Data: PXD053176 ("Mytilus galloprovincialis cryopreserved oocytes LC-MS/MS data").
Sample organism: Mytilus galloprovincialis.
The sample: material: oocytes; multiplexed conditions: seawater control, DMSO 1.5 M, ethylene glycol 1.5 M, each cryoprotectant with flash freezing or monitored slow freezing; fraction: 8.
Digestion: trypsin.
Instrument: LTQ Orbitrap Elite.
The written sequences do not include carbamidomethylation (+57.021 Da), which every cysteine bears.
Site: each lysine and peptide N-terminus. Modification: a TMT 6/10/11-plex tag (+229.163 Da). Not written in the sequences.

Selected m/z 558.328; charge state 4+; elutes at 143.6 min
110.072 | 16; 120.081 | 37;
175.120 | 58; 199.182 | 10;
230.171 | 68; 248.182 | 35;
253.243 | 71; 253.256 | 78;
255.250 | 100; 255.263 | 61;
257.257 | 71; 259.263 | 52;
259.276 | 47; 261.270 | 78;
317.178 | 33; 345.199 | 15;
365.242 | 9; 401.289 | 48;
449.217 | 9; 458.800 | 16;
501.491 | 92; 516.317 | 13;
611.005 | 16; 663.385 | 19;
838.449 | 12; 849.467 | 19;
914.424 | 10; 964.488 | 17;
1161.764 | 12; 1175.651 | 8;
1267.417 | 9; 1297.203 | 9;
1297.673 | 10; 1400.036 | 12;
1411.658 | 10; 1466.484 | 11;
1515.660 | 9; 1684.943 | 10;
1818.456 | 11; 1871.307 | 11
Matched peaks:
- 175.12: y1+
- 401.29: y3+
- 516.32: y4+
- 663.39: y5+
- 849.47: y6+
- 964.49: y7+
- 345.20: b1+
- 458.80: b4++
- 1297.67: y10-NH3+
- 120.08: F immonium
- 230.17: whole tag
Peptide: DKITPPRDWFDLIR
ID confidence: 99%
Next best: none
Elemental formula: C98[13C]8H166N24[15N]2O26 | Intensity explained: 26% | Protein: U3 small nucleolar RNA-associated protein 19 (MGAL_10B074405, A0A8B6CMH0) | Location: 470-483 | Organism: Mytilus galloprovincialis | Residues the ladder does not order: K2-T4, P5-R7